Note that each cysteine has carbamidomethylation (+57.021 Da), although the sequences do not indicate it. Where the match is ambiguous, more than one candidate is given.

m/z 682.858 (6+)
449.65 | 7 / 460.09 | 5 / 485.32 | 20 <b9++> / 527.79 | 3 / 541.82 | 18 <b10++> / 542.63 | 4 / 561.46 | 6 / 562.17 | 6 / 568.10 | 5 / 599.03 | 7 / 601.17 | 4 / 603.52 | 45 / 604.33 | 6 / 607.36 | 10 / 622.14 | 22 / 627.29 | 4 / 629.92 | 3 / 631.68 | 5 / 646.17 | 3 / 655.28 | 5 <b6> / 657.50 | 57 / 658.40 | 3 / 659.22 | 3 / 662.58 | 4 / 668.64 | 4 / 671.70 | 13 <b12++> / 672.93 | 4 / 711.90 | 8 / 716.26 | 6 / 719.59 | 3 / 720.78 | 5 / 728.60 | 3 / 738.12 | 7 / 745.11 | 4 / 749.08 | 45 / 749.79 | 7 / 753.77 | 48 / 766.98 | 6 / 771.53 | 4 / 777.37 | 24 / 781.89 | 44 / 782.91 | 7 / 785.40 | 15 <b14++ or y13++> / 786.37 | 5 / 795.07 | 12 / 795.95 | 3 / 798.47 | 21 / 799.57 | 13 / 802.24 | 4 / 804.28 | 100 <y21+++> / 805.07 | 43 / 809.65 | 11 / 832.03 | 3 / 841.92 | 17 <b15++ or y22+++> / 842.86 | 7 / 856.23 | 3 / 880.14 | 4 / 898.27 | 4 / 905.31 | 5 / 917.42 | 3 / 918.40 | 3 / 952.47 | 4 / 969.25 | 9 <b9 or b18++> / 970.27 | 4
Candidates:
1. HLEGMSDQAIMELNLPTGIPIVYELDQNLKPTKPMR (highly likely)
PTMs: none | Matched intensity: 25% | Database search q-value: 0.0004

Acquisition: Proteolysis was carried out with trypsin. Dissociation method: CID. Fragment tolerance: 0.5 m/z.